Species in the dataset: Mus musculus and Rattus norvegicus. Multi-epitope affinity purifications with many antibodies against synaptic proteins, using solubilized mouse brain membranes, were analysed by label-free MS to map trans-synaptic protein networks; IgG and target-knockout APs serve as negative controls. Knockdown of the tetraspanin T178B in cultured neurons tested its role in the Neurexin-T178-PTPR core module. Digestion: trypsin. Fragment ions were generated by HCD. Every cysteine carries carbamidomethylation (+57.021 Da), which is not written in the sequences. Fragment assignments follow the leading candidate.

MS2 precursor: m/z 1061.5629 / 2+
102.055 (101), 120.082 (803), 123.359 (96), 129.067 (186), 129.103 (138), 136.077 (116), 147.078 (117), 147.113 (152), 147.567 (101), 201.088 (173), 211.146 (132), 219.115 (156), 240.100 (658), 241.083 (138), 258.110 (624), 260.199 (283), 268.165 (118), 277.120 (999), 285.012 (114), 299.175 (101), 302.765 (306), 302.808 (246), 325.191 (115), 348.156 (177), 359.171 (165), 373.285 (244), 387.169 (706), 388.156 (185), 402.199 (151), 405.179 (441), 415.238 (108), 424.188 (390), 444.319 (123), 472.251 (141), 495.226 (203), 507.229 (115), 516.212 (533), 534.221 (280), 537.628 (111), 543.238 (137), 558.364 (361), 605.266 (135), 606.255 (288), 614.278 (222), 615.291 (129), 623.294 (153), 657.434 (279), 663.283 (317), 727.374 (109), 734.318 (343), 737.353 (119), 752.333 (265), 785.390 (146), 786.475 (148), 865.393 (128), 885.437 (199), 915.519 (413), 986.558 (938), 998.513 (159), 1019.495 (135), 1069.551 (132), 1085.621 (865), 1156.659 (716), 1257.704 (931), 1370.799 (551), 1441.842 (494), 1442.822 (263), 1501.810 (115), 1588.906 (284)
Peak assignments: 147.113 y1; 260.199 y2; 373.285 y3; 444.319 y4; 558.364 y5; 657.434 y6; 786.475 y7; 915.519 y8; 986.558 y9; 1085.621 y10; 1156.659 y11; 1257.704 y12; 1370.799 y13; 1441.842 y14; 1588.906 y15; 258.110 b2; 405.179 b3; 534.221 b4; 752.333 b6; 129.103 y1-H2O; 240.100 b2-H2O; 241.083 b2-NH3; 387.169 b3-H2O; 388.156 b3-NH3; 516.212 b4-H2O; 663.283 b5-H2O; 734.318 b6-H2O; 1019.495 b9-H2O; 102.055 a1; 201.088 int AE; 219.115 int FA; 277.120 int FE; 299.175 int NAI; 348.156 int EFA; 424.188 int FEF; 495.226 int FEFA; 120.082 imm. F
Best hit: EQFEFALTAVAEEVNAILK (99%)
Elemental formula: C97H152N22O31 | Theoretical neutral mass: 2121.0994 Da | Precursor mass error: +5.6 ppm | Bond coverage: 17 of 18 | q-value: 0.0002